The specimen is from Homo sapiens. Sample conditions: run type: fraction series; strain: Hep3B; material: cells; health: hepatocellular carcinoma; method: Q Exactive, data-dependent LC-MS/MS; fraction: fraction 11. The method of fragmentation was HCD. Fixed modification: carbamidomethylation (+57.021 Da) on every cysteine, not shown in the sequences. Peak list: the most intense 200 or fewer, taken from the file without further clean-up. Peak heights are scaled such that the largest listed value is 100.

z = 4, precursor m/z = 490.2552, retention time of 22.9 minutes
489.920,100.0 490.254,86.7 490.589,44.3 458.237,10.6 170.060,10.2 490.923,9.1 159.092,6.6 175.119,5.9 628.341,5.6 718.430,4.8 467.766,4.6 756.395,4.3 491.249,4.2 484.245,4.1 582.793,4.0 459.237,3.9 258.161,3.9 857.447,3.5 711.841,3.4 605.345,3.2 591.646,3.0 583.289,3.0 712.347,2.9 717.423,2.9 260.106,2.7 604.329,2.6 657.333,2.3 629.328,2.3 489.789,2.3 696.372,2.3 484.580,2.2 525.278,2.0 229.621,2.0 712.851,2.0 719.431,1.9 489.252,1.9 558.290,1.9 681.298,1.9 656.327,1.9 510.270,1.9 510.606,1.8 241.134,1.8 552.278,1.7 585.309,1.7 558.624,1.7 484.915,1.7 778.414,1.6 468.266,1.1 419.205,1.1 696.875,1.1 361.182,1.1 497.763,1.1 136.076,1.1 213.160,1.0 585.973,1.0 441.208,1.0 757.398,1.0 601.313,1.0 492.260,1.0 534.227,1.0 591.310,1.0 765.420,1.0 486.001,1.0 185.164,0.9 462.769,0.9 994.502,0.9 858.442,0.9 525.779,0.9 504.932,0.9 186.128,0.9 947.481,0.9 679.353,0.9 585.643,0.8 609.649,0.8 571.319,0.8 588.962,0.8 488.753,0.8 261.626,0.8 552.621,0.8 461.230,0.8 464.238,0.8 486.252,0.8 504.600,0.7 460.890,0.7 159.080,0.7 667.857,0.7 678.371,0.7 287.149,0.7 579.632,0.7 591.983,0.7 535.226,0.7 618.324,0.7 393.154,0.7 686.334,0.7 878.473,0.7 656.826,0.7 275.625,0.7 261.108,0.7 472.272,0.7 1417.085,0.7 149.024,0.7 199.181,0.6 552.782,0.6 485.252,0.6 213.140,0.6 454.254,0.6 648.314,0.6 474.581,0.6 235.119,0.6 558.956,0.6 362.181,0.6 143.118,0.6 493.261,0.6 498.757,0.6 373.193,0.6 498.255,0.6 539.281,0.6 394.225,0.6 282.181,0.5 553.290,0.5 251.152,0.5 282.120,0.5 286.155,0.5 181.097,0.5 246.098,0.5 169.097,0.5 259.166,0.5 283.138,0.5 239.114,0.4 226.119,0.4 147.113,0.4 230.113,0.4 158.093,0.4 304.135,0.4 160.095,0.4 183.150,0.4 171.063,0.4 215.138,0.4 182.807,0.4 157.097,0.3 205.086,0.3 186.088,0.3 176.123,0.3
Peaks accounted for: 175.12 -> y_1 | 361.18 -> y_3 | 181.10 -> y_3²⁺ | 458.24 -> y_4 | 229.62 -> y_4²⁺ | 571.32 -> y_5 | 628.34 -> y_6 | 756.40 -> y_7 | 857.45 -> y_8 | 994.50 -> y_9 | 497.76 -> y_9²⁺ | 618.32 -> y_11²⁺ | 667.86 -> y_12²⁺ | 696.37 -> y_13²⁺ | 510.27 -> y_14³⁺ | 539.28 -> y_15³⁺ | 558.29 -> y_16³⁺ | 591.31 -> y_17³⁺ | 286.16 -> b_2 | 362.18 -> b_7²⁺ | 158.09 -> y_1-NH3 | 441.21 -> y_4-NH3 | 947.48 -> b_9-NH3 | 258.16 -> a_2 | 486.00 -> prec-NH3⁴⁺ | 490.25 -> prec⁴⁺ | 282.12 -> GSH internal | 282.18 -> LPA internal | 159.09 -> immonium W | 160.10 -> immonium W+i | 176.12 -> y_1+i | 259.17 -> a_2+i | 459.24 -> y_4+i | 486.25 -> prec-NH3⁴⁺+i | 510.61 -> y_14³⁺+i | 558.62 -> y_16³⁺+i | 558.96 -> y_16³⁺+2i | 696.88 -> y_13²⁺+i | 757.40 -> y_7+i
Possible identities:
#1 WVGSHGVLQHTQGLPADR 99%
Molecular formula: C86H132N28O25
Calculated monoisotopic mass: 1956.9918 Da
Cleavages seen: 15 of 17
From protein: Thyroid receptor-interacting protein 6 (TRIP6, Q15654)
Taxon: Homo sapiens